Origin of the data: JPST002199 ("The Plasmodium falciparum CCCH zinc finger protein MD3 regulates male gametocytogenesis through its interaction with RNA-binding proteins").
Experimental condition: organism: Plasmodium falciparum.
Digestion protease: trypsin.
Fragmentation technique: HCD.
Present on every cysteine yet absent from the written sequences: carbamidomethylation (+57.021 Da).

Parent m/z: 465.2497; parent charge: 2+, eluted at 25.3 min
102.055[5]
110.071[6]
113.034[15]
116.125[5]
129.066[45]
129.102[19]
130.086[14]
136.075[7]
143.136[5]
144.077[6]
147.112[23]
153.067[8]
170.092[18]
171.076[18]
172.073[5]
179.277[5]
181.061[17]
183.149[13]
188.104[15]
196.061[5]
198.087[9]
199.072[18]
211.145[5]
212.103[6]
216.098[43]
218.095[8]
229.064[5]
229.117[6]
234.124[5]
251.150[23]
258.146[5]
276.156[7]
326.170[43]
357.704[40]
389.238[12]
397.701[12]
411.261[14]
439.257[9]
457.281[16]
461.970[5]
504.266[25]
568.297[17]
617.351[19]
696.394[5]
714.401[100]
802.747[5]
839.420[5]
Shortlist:
1. TNPLDLEK | very high
Mods: none; Chemical formula: C40H68N10O15; Calculated monoisotopic mass: 928.4866 Da; Precursor error: -1.8 ppm; Matched intensity: 64%; Cleavages seen: 6 of 7; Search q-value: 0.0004; Measured neutral mass: 928.485 Da; Residues the ladder does not order: T1-N2
Marked peaks: {"imm. E": 102.055, "y1-H2O": 129.102, "y1-NH3": 130.086, "y1": 147.112, "int(PL-CO)": 183.149, "a2": 188.104, "b2-H2O": 198.087, "b2-NH3": 199.072, "int(PL)": 211.145, "int(NP)": 212.103, "b2": 216.098, "int(LD)": 229.117, "y2-H2O": 258.146, "y2": 276.156, "int(PLD)": 326.170, "y6^2": 357.704, "y3": 389.238, "int(PLDL)": 439.257, "y4": 504.266, "int(PLDLE)": 568.297, "y5": 617.351, "y6-H2O": 696.394, "y6": 714.401}